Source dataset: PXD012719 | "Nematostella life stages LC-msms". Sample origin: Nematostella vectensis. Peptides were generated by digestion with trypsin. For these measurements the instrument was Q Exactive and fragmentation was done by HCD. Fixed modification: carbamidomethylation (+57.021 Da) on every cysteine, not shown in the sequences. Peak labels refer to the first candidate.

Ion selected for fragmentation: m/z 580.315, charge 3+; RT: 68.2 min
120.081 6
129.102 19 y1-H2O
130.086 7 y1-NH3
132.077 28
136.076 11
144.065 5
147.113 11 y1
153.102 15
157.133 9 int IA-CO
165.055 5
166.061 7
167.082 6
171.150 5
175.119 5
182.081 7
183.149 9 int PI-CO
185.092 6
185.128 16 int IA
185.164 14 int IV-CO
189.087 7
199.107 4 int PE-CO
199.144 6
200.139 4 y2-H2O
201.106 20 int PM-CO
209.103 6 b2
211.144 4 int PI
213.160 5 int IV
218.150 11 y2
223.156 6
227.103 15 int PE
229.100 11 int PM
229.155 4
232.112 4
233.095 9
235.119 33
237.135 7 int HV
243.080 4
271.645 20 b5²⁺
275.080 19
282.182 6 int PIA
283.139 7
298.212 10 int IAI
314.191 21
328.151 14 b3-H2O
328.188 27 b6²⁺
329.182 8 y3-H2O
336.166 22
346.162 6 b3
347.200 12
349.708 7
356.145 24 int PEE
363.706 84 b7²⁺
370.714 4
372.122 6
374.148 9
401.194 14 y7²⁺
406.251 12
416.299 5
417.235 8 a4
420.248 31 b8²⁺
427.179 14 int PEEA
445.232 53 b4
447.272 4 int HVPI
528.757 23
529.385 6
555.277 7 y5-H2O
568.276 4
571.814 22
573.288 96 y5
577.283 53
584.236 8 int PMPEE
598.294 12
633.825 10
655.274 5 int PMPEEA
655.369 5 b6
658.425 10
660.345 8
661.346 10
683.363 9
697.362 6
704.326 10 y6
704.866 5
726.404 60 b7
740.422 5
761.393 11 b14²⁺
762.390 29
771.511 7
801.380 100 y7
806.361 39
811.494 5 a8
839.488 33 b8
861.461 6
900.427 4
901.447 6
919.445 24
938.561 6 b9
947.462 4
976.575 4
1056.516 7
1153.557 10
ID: HAHVPIAIVPMPEEAK [almost certain]
PTMs: none
Chemical formula: C79H127N21O21S
From protein: UspA domain-containing protein (NEMVEDRAFT_v1g242155, A7S1B4)
Residues: 142-157